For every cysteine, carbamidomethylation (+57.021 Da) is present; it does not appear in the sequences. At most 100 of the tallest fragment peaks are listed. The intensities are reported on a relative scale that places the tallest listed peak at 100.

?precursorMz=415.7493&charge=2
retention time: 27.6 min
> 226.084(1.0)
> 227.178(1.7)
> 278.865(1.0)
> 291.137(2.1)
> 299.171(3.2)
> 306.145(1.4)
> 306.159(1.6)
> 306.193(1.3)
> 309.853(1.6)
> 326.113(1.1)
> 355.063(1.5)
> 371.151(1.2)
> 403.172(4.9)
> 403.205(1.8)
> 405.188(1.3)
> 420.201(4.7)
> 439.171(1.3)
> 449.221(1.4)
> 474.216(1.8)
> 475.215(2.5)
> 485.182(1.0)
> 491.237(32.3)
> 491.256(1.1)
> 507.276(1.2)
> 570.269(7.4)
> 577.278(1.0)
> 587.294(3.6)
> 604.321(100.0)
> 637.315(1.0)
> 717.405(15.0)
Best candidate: LILANMR, confident, 99%
Modifications: none; Molecular formula: C36H67N11O9S; Matched intensity: 83%; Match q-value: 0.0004; Protein match: Multimodular transpeptidase-transglycosylase PbpC (pbpC, A0A0H3CES2); Position in protein: 309-315; Taxon: Caulobacter vibrioides
Peak identities: 306.159: y_2 | 420.201: y_3 | 491.237: y_4 | 604.321: y_5 | 717.405: y_6 | 403.172: y_3-NH3 | 474.216: y_4-NH3 | 587.294: y_5-NH3 | 299.171: internal-LAN

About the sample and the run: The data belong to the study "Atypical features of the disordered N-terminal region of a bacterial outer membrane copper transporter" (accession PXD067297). The sample material stems from Caulobacter vibrioides NA1000. Conditions of this sample: strain: NA1000; medium: PYE. Proteolysis was carried out with trypsin. Mass spectrometer used: timsTOF Pro.